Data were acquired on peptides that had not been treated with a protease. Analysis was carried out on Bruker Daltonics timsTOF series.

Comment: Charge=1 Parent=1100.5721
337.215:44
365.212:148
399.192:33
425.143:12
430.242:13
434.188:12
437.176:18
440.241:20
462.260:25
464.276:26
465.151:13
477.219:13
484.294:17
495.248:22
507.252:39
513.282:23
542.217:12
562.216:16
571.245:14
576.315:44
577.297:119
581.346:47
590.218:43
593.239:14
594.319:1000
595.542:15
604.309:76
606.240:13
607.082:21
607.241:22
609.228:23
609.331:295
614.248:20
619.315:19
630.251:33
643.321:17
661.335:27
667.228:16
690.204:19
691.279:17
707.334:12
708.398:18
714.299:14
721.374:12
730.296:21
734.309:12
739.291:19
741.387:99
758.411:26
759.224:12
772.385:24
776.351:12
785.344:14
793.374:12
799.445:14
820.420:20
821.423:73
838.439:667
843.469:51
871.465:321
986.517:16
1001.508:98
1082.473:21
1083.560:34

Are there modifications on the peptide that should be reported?
None to report.

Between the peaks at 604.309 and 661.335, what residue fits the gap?
The two peaks differ by 57.026; this matches glycine (G), residue mass 57.021.

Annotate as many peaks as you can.
int PGPI (365.212) | y4 (440.241) | b4 (507.252) | a5 (576.315) | y6-NH3 (577.297) | y6 (594.319) | b5 (604.309) | int PFPGPI (609.331) | b6-H2O (643.321) | b6 (661.335) | y7 (741.387) | y8-NH3 (821.423) | y8 (838.439) | a8 (843.469) | b8 (871.465) | y9 (1001.508) | precursor-NH3 (1083.560)

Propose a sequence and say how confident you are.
{"VYPFPGPIPN": "99%"}

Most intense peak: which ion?
That's y6 at m/z 594.319, in other words the last 6 residues (PGPIPN), charge 1+.

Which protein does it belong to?
Beta-casein (CSN2, P02666, Bos taurus), residues 74 to 83.

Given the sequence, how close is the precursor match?
The calculated value is m/z 1100.5775, and the resulting error is -4.9 ppm.